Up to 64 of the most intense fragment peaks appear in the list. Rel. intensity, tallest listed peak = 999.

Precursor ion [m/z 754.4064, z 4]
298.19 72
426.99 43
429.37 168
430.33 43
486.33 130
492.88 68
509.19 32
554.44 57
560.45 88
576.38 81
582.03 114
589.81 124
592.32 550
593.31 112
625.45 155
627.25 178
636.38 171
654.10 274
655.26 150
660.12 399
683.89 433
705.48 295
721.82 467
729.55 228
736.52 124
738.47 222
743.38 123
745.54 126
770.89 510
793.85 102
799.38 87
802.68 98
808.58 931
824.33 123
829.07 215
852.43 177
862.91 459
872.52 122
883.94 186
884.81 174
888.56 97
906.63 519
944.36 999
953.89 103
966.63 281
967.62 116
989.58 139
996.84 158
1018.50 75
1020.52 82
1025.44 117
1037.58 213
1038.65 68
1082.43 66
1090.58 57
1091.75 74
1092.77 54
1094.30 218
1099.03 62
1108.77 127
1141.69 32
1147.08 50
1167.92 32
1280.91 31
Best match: VR(+10)QDK(+8)EPLK(+8)PNPDLSYAANFLYMLR(+10) (confidence 50%); or VR(+10)QDK(+8)EPIK(+8)PNPDLSYAANFLYMLR(+10) (confidence 50%)
Observed mass: 3013.596 Da
Peak assignments for the first candidate:
298.19 72 y2+
426.99 43 y6++
429.37 168 y3+
430.33 43 y3+ 13C
486.33 130 unknown
492.88 68 b8++
509.19 32 b4+
554.44 57 unknown
560.45 88 unknown
576.38 81 unknown
582.03 114 unknown
589.81 124 unknown
592.32 550 y4+
593.31 112 y4+ 13C
625.45 155 unknown
627.25 178 unknown
636.38 171 y10++ or b16+++
654.10 274 unknown
655.26 150 unknown
660.12 399 b17+++
683.89 433 b18+++
705.48 295 y5+
721.82 467 b19+++
729.55 228 unknown
736.52 124 y12++
738.47 222 unknown
743.38 123 unknown
745.54 126 unknown
770.89 510 b20+++
793.85 102 y13++
799.38 87 unknown
802.68 98 unknown
808.58 931 b21+++
824.33 123 unknown
829.07 215 b14++
852.43 177 y6+
862.91 459 b22+++
872.52 122 b15++
883.94 186 unknown
884.81 174 unknown
888.56 97 unknown
906.63 519 b23+++
944.36 999 b24+++
953.89 103 b16++
966.63 281 y7+ or b8-H2O+
967.62 116 unknown
989.58 139 b17++
996.84 158 unknown
1018.50 75 unknown
1020.52 82 y8-NH3+
1025.44 117 b18++
1037.58 213 y8+
1038.65 68 y8+ 13C
1082.43 66 b19++
1090.58 57 y9-H2O+
1091.75 74 y9-NH3+
1092.77 54 y9-NH3+ 13C
1094.30 218 unknown
1099.03 62 unknown
1108.77 127 y9+
1141.69 32 unknown
1147.08 50 unknown
1167.92 32 unknown
1280.91 31 unknown

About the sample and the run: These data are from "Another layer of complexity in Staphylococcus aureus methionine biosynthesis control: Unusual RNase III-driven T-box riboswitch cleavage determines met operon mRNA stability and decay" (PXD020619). The sample analysed here came from Staphylococcus aureus subsp. aureus str. Newman. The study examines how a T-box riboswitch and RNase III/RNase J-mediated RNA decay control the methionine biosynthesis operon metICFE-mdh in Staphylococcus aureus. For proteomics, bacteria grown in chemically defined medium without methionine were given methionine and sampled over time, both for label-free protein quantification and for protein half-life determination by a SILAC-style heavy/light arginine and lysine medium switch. Conditions of this sample: strain: Newman; material: cells; medium: chemically defined medium without methionine; treatment: methionine addition after methionine deprivation; dose: 10 mM methionine. The digestion used trypsin. MS2 resolution: low (0.5 m/z tolerance).